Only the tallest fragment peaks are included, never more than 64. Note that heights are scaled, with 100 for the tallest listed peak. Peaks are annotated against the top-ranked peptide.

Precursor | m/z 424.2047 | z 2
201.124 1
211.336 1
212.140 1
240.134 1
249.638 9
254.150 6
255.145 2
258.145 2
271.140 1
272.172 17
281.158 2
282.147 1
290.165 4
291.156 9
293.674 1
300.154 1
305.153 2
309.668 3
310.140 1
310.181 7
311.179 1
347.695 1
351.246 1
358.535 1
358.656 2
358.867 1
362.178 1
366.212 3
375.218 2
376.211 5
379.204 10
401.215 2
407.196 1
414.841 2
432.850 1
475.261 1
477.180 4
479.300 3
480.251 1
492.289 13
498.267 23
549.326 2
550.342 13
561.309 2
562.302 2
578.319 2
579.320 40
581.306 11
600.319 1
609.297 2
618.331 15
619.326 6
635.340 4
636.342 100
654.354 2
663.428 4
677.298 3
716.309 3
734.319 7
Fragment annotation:
310.18 → y2 +ER(+6.02)
477.18 → y3 +S(+79.97)
677.30 → y5 +SL
734.32 → y6 +G
258.15 → b3 +LGS
379.20 → y3-H3PO4
492.29 → y4-H3PO4
579.32 → y5-H3PO4
290.17 → y5-H3PO4^2+
636.34 → y6-H3PO4
716.31 → y6-H2O
358.66 → y6-H2O^2+
240.13 → b3-H2O
375.22 → precursor-H3PO4^2+
201.12 → int. SL
Candidates: {"LGSLS(+79.97)ER(+6.02)": 0.99}
Modified residues: phosphorylation on S5 and a heavy SILAC label on R7 | Theoretical neutral mass: 846.3944 Da | Precursor error: +0.6 ppm | Share of listed intensity explained: 53% | Precursor neutral mass: 846.395 Da | Order not fixed by the main ion series: E6-R7

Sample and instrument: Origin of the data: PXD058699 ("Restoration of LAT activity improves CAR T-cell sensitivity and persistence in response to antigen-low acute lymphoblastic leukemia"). The origin of the sample is Homo sapiens. Proteolytic enzyme: trypsin. Fragmentation was carried out by HCD, with Q Exactive HF-X as the instrument.